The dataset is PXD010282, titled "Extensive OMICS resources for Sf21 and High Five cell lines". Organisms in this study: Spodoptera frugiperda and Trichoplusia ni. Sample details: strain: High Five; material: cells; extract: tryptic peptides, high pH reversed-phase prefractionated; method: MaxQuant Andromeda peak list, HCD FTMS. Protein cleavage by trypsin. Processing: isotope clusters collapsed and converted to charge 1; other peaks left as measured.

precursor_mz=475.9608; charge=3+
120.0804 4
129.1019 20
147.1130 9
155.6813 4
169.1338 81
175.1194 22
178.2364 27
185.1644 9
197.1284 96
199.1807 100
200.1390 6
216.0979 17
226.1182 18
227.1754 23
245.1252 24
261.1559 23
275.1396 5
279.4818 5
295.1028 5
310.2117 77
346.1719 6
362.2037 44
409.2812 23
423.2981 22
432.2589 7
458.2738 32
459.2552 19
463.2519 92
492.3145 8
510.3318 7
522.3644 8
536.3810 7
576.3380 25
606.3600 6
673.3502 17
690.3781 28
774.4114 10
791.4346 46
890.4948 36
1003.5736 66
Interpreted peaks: 147.1130 -> y1 +K, 261.1559 -> y2 +N, 362.2037 -> y3 +T, 463.2519 -> y4 +T, 576.3380 -> y5 +L, 690.3781 -> y6 +N, 890.4948 -> y8 +VT, 1003.5736 -> y9 +I, 227.1754 -> b2 +LL, 423.2981 -> b4 +PV, 536.3810 -> b5 +I, 129.1019 -> y1-H2O, 673.3502 -> y6-NH3, 199.1807 -> a2, 169.1338 -> internal-PV-CO, 197.1284 -> internal-PV, 216.0979 -> internal-TN, 310.2117 -> internal-LPV, 409.2812 -> internal-PVIV, 510.3318 -> internal-PVIVT
Suggested sequence: LLPVIVTNLTTNK
Certainty: almost certain
Next best: none in contention
Mods: none | Chemical formula: C65H116N16O19 | Mass error: +0.2 ppm | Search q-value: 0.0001 | Neutral mass: 1424.861 Da | Order not fixed by the main ion series: P3-V4, V6-T7